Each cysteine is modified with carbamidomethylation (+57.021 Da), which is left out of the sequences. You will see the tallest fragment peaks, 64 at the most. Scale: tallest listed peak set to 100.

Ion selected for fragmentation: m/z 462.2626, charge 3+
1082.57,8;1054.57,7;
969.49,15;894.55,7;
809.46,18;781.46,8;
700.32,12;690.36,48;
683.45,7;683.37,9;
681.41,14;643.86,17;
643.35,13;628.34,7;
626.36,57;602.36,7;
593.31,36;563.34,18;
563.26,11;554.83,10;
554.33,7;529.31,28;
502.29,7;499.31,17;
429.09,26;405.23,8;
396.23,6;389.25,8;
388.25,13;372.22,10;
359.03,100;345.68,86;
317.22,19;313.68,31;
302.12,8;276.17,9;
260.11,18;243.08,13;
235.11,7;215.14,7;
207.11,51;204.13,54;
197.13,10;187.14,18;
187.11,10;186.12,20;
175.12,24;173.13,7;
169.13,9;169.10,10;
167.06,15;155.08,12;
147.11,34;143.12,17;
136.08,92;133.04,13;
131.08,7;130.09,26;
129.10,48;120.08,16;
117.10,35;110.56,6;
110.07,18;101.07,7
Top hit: VCQASRPVVALGK
P(correct): 99%
Modifications: only the fixed ones
Formula: C59H105N19O17S
Monoisotopic mass: 1383.7657 Da
Mass error: +0.2 ppm
Backbone bonds with an ion: 8 of 12
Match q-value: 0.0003
Species: Sparus aurata
Neutral mass: 1383.766 Da
Labelled peaks: 147.11 is y1+, 204.13 is y2+, 317.22 is y3+, 388.25 is y4+, 683.45 is y7+, 499.31 is y10++, 563.34 is y11++, 643.35 is y12++, 260.11 is b2+, 129.10 is y1-H2O+, 130.09 is y1-NH3+, 186.12 is y2-H2O+, 187.11 is y2-NH3+, 554.33 is y11-H2O++, 554.83 is y11-NH3++, 101.07 is Imm-Q, 133.04 is Imm-C(cam), 643.86 is y12++ isotope

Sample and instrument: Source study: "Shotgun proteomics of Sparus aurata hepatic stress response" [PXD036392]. Organism of origin: Sparus aurata. The sample: material: liver; trial: net handling; time: 45 days. Enzyme used for proteolysis: trypsin. Which instrument? Q Exactive.